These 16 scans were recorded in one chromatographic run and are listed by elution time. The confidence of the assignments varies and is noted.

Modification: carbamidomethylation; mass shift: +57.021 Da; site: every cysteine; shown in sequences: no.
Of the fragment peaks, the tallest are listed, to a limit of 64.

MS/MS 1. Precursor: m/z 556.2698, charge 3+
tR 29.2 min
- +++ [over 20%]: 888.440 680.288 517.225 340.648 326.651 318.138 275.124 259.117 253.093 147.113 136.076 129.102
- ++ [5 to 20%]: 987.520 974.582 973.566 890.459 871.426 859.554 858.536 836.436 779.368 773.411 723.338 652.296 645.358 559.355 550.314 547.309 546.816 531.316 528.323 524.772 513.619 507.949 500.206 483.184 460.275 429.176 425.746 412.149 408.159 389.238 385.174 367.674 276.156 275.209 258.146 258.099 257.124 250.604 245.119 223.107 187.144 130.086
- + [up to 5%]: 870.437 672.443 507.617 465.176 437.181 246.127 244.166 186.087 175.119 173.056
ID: HHQNYVN[Deamidated]GANAALEK
Estimated confidence: 90%
Alternatives: none in contention
Explained intensity: 61%
Bonds covered: 11 of 14
What each peak is: y1-18 (129.10), y1-17 (130.09), imm Y (136.08), y1 (147.11), internal N[Deamidated]G (173.06), internal AN (186.09), b4-17^2 (250.60), internal ANA (257.12), y2-18 (258.15), b4^2 (259.12), b2 (275.12), y2 (276.16), b5^2 (340.65), b3-18 (385.17), y3 (389.24), y4 (460.28), b4-17 (500.21), b4 (517.23), y5 (531.32), y6 (645.36), a5 (652.30), b5 (680.29), y8 (773.41), y9-18 (870.44), y9 (888.44), y10 (987.52)

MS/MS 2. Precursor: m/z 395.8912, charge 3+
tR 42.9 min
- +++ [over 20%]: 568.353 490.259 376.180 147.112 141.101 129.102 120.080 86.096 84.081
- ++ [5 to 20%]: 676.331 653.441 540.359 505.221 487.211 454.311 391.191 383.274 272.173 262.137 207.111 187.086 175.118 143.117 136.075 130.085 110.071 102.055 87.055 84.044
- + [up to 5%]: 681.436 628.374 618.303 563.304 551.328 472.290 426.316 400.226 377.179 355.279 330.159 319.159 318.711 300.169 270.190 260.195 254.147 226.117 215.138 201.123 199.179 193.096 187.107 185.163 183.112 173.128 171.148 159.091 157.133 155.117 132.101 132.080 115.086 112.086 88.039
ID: RLLANIEGGN[Deamidated]K
Estimated confidence: 99%
Alternatives: none in contention
Explained intensity: 61%
Bonds covered: 9 of 10
What each peak is: imm E-18 (84.04), imm K-17 (84.08), imm L/I (86.10), imm N (87.06), imm E (102.06), imm R-17 (112.09), y1-18 (129.10), y1-17 (130.09), y1 (147.11), y2 (262.14), b2 (270.19), y3 (319.16), a3 (355.28), y4 (376.18), b3 (383.27), a4 (426.32), b4 (454.31), y5-18 (487.21), y5 (505.22), a5 (540.36), b5-17 (551.33), b5 (568.35), y6 (618.30), a6 (653.44), b6 (681.44)

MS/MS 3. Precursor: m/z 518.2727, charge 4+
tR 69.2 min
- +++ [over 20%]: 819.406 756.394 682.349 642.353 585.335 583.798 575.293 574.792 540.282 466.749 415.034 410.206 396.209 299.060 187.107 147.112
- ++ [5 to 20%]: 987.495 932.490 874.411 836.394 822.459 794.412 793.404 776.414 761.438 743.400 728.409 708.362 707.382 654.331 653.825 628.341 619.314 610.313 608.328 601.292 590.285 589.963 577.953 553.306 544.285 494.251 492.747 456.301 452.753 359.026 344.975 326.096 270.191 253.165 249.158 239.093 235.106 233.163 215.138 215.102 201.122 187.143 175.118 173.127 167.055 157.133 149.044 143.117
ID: LTREQQLDVLN[Deamidated]RTFHAGA
Estimated confidence: 70%
Alternatives: none in contention
What each peak is: a2 (187.14), b2 (215.14), y9^2 (494.25), y11^2 (601.29), y16^3 (619.31), b5 (628.34), b6 (756.39), y8 (874.41), y9 (987.50)

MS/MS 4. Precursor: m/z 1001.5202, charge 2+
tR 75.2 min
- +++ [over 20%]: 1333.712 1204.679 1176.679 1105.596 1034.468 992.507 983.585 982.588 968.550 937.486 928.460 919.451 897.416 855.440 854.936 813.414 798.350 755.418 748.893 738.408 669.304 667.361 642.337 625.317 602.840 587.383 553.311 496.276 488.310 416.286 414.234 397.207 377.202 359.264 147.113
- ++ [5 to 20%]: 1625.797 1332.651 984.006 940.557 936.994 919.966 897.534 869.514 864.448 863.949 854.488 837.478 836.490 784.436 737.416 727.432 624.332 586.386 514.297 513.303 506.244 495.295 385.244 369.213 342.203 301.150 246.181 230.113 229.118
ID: Q[Deamidated]RGITINIAHVEYETEK
Estimated confidence: 60%
Alternatives: QRGITIN[Deamidated]IAHVEYETEK (30%)
Localization is not certain.
What each peak is (first sequence): y1 (147.11), internal VE (229.12), y3 (377.20), internal GITI (385.24), y4 (506.24), b10^2 (553.31), b11^2 (602.84), b12^2 (667.36), y5 (669.30), b13^2 (748.89), b7 (784.44), y6 (798.35), b14^2 (813.41), b15-18^2 (854.94), b15-18^2 13C (855.44), b15^2 (863.95), b15^2 13C (864.45), y7 (897.42), b16-18^2 (919.45), b16^2 (928.46), y16^2 (936.99), a9 (940.56), b9 (968.55), prec-18^2 (992.51), y8 (1034.47), b10 (1105.60), a11 (1176.68), b11 (1204.68), y11 (1332.65), b12 (1333.71)

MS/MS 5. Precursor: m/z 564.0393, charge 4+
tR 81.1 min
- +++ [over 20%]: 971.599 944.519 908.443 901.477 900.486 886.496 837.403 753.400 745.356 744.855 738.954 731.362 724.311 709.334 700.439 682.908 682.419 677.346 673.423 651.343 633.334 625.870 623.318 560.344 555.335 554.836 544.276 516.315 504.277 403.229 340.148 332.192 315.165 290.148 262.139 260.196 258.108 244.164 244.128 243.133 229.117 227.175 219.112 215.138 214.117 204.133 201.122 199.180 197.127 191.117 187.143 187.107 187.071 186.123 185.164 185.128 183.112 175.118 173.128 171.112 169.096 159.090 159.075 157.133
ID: KAGM[Oxidation]ERGDLLSAN[Deamidated]GAIFTAQGK as its M+1 isotope
Estimated confidence: 90%
Alternatives: none in contention
Explained intensity: 29%
Bonds covered: 9 of 21
What each peak is: b2-17 (183.11), y2-18 (186.12), y2-17 (187.11), y2 (204.13), y5-17^2 (244.13), y3-17 (315.17), y3 (332.19), y4 (403.23), y5 (504.28), b10^2 (544.28), b12^2 (623.32), y6-18 (633.33), y6 (651.34), b14^2 (709.33), b15^2 (744.86), b15^2 13C (745.36)

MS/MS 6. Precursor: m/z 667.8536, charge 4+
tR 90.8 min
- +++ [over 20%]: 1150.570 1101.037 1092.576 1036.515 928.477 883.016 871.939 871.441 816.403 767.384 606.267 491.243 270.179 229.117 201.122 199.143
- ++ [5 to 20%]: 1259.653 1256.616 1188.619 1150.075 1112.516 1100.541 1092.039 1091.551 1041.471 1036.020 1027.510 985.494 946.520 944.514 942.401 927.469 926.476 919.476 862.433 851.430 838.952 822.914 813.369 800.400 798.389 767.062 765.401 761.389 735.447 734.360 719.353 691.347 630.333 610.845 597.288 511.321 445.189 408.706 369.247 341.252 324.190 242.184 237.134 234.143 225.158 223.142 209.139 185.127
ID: VVAVVETELPDRNAPFKPVDEQSK as its M+1 isotope
Estimated confidence: 85%
Alternatives: none in contention
Explained intensity: 33%
Bonds covered: 9 of 23
What each peak is: b2 (199.14), y2 (234.14), a3 (242.18), b3 (270.18), a4 (341.25), b4 (369.25), y4 (491.24), y5 (606.27), y17^2 (985.49), y18-17^2 (1027.51), y18^2 (1036.02), y18^2 13C (1036.52), y19^2 (1100.54), y19^2 13C (1101.04), y20^2 (1150.08), y20^2 13C (1150.57)

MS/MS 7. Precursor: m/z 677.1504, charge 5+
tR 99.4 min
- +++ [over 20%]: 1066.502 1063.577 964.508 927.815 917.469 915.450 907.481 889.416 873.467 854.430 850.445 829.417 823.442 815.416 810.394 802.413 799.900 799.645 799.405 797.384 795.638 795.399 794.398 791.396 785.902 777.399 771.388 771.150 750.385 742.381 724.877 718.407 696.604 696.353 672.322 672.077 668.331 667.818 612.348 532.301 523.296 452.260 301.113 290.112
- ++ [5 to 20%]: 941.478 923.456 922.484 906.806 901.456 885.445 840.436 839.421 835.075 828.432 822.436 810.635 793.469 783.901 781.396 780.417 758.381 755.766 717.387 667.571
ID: ALNDALGIERGLM[Oxidation]TTVHAYTGDQRLVDAPHK as its M+3 isotope
Estimated confidence: 75%
Alternatives: ALN[Deamidated]DALGIERGLM[Oxidation]TTVHAYTGDQRLVDAPHK as its M+2 isotope (15%)
Deamidation and a 13C precursor both add about 1 Da.
What each peak is (first sequence): internal NDA (301.11), y4 (452.26), y9-18^2 (523.30), y9^2 (532.30), b12^2 (612.35), y13^2 (750.39), y14-17^2 (777.40), y14^2 (785.90), b23^3 (815.42), y15^2 (854.43), y25^3 (927.82)

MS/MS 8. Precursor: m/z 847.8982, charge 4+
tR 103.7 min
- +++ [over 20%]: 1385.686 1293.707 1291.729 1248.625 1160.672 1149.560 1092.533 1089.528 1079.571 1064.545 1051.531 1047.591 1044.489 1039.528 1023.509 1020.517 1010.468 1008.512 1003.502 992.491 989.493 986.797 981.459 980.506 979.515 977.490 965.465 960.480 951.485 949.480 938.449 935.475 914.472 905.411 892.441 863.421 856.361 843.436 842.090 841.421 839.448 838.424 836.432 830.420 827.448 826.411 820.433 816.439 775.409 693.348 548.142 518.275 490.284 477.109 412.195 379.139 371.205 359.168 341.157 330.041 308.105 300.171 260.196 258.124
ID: AWTAPEEMM[Oxidation]LWRGSPGWHVEQETVSSELK as its M+1 isotope
Estimated confidence: 40%
Alternatives: AWTAPEEM[Oxidation]MLWRGSPGWHVEQETVSSELK as its M+1 isotope (40%)
Localization is not certain.
What each peak is (first sequence): b2 (258.12), y2 (260.20), b3-18 (341.16), b3 (359.17), b4-18 (412.20), y12^2 (693.35), y15^2 (863.42), y25^3 (986.80), y9-17 (1003.50), y26^3 (1010.47), y9 (1020.52), y10 (1149.56), y11 (1248.63), y12 (1385.69)

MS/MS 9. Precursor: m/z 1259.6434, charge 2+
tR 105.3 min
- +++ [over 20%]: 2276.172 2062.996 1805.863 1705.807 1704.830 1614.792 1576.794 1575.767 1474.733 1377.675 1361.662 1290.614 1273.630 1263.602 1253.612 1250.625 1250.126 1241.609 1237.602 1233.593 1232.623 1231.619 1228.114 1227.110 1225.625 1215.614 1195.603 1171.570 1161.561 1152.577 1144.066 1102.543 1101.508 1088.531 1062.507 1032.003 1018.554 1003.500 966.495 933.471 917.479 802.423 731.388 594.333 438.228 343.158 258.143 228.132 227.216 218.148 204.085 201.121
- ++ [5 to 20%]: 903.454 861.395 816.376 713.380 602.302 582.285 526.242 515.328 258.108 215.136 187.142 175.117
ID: VN[Deamidated]QIGSLTETLEAVEMAHRAGYK
Estimated confidence: 80%
Alternatives: VNQIGSLTETLEAVEMAHRAGYK as its M+1 isotope (5%)
Deamidation and a 13C precursor both add about 1 Da.
What each peak is (first sequence): internal LT-28 (187.14), internal SL (201.12), internal LT (215.14), internal IGS (258.14), b3 (343.16), y4 (438.23), b6-18 (582.29), y5 (594.33), b7 (713.38), y6 (731.39), y7 (802.42), y16^2 (903.45), y8 (933.47), y18^2 (1003.50), y19^2 (1032.00), y9 (1062.51), y20^2 (1088.53), y21-17^2 (1144.07), y21^2 (1152.58), y10 (1161.56), y11-17 (1215.61), y11 (1232.62), prec-18^2 (1250.63), y12 (1361.66), y13 (1474.73), y14 (1575.77), y15 (1704.83), y16 (1805.86), y19 (2063.00)

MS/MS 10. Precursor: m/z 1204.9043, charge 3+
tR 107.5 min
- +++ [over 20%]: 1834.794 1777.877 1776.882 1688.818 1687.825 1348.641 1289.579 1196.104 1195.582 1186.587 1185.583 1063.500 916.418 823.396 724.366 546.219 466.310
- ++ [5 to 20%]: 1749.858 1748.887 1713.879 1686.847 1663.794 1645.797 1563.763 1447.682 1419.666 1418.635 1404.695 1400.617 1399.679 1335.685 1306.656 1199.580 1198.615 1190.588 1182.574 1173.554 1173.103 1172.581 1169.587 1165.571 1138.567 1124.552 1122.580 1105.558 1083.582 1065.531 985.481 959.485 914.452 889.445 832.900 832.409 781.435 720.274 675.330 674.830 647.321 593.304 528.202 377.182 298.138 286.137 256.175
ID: RVPLPAM[Oxidation]TSTDYVN[Deamidated]TIPTSMEPEFPGDEEIEK as its M+2 isotope
Estimated confidence: 85%
Alternatives: none in contention
Explained intensity: 58%
Bonds covered: 13 of 31
What each peak is: b2 (256.18), internal PTS (286.14), b4 (466.31), internal PTSME (546.22), b11^2 (593.30), y5 (647.32), b12^2 (674.83), b12^2 13C (675.33), b13^2 (724.37), b7 (781.44), b15-18^2 (823.40), b15^2 (832.41), y8 (916.42), y9 (1063.50), b11 (1185.58), b11 13C (1186.59), y11 (1289.58), b12 (1348.64), y12-18 (1400.62), y12 (1418.64), b15-18 (1645.80), b15 (1663.79), a16 (1748.89), b16 (1776.88), b16 13C (1777.88), y16 (1834.79)

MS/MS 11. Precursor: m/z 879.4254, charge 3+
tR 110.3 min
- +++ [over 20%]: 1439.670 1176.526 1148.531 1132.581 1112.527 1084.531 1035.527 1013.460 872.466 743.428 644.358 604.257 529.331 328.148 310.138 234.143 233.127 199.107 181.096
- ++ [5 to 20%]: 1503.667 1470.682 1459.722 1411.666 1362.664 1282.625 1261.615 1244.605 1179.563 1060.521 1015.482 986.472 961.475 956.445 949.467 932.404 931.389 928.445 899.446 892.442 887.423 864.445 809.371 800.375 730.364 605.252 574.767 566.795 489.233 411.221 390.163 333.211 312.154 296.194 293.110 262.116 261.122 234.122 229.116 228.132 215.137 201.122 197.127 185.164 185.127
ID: NFLRM[Oxidation]MFGYPTEPYEVDPVVSK as its M+1 isotope
Estimated confidence: 50%
Alternatives: NFLRMM[Oxidation]FGYPTEPYEVDPVVSK as its M+1 isotope (50%)
Localization is not certain.
What each peak is (first sequence): internal PT-18 (181.10), internal PV (197.13), internal PT (199.11), internal EV-28 (201.12), internal EV (229.12), internal YP-28 (233.13), a2 (234.12), y2 (234.14), internal YP (261.12), b2 (262.12), internal YE (293.11), internal PVV (296.19), internal PTE-18 (310.14), internal VDP (312.15), internal PTE (328.15), y3 (333.21), internal EPY (390.16), internal VDPV (411.22), internal PYEV (489.23), y5 (529.33), y10^2 (566.80), internal PYEVD (604.26), y6 (644.36), y13^2 (730.36), y7 (743.43), b6 (809.37), y8 (872.47), b7-64 (892.44), a7 (928.45), b8-64 (949.47), b7 (956.45), b8 (1013.46), y9 (1035.53), b9-64 (1112.53), y10 (1132.58), a9 (1148.53), b9 (1176.53), y11-17 (1244.61), y11 (1261.62), y12 (1362.66), b12-64 (1439.67), y13 (1459.72), b12 (1503.67)

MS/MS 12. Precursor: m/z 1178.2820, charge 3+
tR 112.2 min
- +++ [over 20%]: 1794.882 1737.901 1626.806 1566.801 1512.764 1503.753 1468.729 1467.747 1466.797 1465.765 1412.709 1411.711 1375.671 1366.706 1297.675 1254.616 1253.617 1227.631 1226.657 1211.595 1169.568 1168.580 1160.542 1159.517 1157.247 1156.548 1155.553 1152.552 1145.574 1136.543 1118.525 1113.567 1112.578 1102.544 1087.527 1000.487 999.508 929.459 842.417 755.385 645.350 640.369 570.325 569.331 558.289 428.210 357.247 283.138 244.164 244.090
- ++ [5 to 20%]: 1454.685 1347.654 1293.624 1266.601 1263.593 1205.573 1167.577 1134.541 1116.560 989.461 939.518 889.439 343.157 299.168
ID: ALNEVAADDVRVLVTGNPANTNALIASSN[Deamidated]APDIPK as its M+1 isotope
Estimated confidence: 90%
Alternatives: none in contention
Explained intensity: 57%
Bonds covered: 22 of 34
What each peak is: internal NE (244.09), y2 (244.16), internal NPA (283.14), b3 (299.17), internal NEV (343.16), y3 (357.25), b4 (428.21), y5 (569.33), y6 (640.37), y7 (755.39), y8 (842.42), y18-17^2 (889.44), y9 (929.46), y10 (1000.49), y11 (1113.57), y33^3 (1116.56), b11-18 (1136.54), y12 (1226.66), b12 (1253.62), b12 13C (1254.62), y13 (1297.68), b13 (1366.71), y14 (1411.71), y14 13C (1412.71), b14 (1465.77), y29^2 (1467.75), y15 (1512.76), y16 (1626.81), b17 (1737.90), y18 (1794.88)

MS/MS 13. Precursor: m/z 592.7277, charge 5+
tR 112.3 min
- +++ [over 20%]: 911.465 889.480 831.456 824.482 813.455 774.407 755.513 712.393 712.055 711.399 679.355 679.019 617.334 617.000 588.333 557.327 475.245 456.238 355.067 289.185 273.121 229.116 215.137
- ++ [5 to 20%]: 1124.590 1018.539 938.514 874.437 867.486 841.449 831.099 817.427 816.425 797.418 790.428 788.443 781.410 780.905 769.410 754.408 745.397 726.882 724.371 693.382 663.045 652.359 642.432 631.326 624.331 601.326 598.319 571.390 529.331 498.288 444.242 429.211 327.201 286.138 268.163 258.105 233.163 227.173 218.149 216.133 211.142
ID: SKVEIPGLVGEAPTKNEALLHWIADAAK as its M+2 isotope
Estimated confidence: 98%
Alternatives: none in contention
Explained intensity: 53%
Bonds covered: 15 of 27
What each peak is: internal IP (211.14), b2 (216.13), y2 (218.15), internal LL (227.17), internal VE (229.12), internal GEA (258.11), internal IPG (268.16), internal VGE (286.14), y3 (289.19), internal PTK (327.20), b4 (444.24), y8^2 (456.24), y5 (475.25), a5 (529.33), b5 (557.33), y6 (588.33), y17^3 (617.00), y17^3 13C (617.33), y19^3 (679.02), y19^3 13C (679.36), b7-18 (693.38), b7 (711.40), y7 (774.41), y14^2 (790.43), b8 (824.48), y16^2 (889.48), y8 (911.47)

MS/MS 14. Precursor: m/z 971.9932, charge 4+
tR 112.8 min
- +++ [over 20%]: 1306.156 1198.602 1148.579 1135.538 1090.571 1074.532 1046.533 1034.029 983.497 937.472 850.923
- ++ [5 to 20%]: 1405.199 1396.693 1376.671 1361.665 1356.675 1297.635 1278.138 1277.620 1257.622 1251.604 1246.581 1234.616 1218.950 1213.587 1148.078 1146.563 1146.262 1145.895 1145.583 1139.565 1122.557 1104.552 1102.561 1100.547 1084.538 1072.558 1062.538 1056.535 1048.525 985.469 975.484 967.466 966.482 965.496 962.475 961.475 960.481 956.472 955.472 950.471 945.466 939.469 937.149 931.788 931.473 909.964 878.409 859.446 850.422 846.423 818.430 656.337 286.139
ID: LDGYAMRAPVPTGSATDLTFTASRETTVEEVNEILK as its M+2 isotope
Estimated confidence: 90%
Alternatives: none in contention
Explained intensity: 54%
Bonds covered: 16 of 35
What each peak is: b3 (286.14), b13-18^2 (656.34), a8 (850.42), y15-17^2 (850.92), y15^2 (859.45), b8 (878.41), y16^2 (909.96), y26^3 (937.15), b19-18^2 (950.47), y8-17 (956.47), b9 (975.48), y17^2 (983.50), y18^2 (1034.03), a10 (1046.53), b10-18 (1056.54), b10 (1074.53), y19^2 (1090.57), y20-17^2 (1139.57), y32^3 (1145.58), y20^2 (1148.08), y20^2 13C (1148.58), y21^2 (1198.60), y34^3 (1218.95), y23^2 (1277.62), y24-17^2 (1297.64), y24^2 (1306.16), y25^2 (1356.68), y26-17^2 (1396.69), y26^2 (1405.20)

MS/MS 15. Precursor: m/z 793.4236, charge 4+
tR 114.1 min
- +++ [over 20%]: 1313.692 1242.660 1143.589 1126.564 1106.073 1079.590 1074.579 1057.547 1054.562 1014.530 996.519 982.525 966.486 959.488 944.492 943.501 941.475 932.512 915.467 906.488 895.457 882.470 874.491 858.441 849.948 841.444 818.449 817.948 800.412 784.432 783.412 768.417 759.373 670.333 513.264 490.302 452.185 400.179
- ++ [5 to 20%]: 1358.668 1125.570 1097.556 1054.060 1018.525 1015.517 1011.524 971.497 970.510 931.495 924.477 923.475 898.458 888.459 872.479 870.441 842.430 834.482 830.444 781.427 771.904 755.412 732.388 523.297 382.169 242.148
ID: ADAGHPPLVTPSSQIVGTQAVFNVLM[Oxidation]GRYK as its M+1 isotope
Estimated confidence: 90%
Alternatives: none in contention
Explained intensity: 62%
Bonds covered: 17 of 29
What each peak is: internal QI (242.15), internal PSSQ (400.18), b5 (452.19), internal PSSQI (513.26), y4 (523.30), y5 (670.33), b8 (759.37), y14-64^2 (768.42), y13^2 (771.90), y6 (783.41), y14^2 (800.41), y15-64^2 (817.95), y15-64^2 13C (818.45), a9 (830.44), y15^2 (849.95), b9 (858.44), y16-64^2 (874.49), y7 (882.47), y16^2 (906.49), a10 (931.50), b10-18 (941.48), b10 (959.49), y17^2 (970.51), y8 (996.52), y19^2 (1057.55), y9-64 (1079.59), y20-17^2 (1097.56), y20^2 (1106.07), b12-18 (1125.57), y9-17 (1126.56), y10 (1242.66), y11 (1313.69), b14 (1358.67)

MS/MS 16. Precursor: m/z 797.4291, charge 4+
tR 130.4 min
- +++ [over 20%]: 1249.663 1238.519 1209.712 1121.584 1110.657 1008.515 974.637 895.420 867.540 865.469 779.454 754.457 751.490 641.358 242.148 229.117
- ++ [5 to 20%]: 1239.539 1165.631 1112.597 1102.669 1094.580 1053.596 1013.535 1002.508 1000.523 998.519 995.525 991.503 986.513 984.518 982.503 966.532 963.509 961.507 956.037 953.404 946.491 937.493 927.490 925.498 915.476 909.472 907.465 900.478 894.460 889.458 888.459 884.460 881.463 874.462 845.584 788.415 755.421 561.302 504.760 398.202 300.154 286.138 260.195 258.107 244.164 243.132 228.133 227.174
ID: TLMSNEYNVADVVAAADLVVGSVLIPGAATPK as its M+1 isotope
Estimated confidence: 90%
Alternatives: none in contention
Explained intensity: 29%
Bonds covered: 8 of 31
What each peak is: internal VAA (242.15), y2 (244.16), internal AAD (258.11), internal VAD (286.14), internal ADL (300.15), internal PGAAT (398.20), y7 (641.36), y8 (754.46), y9 (867.54), b8 (953.40), y12 (1110.66), y25-17^2 (1165.63), y13 (1209.71), b11 (1238.52)

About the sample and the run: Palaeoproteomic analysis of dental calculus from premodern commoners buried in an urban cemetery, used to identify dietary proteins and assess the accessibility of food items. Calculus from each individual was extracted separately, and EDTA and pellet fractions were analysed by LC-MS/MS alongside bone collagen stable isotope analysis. Sample conditions: organism: Homo sapiens; material: dental calculus (archaeological). Proteins were proteolysed with trypsin. Spectra were recorded on Q Exactive Plus using HCD fragmentation.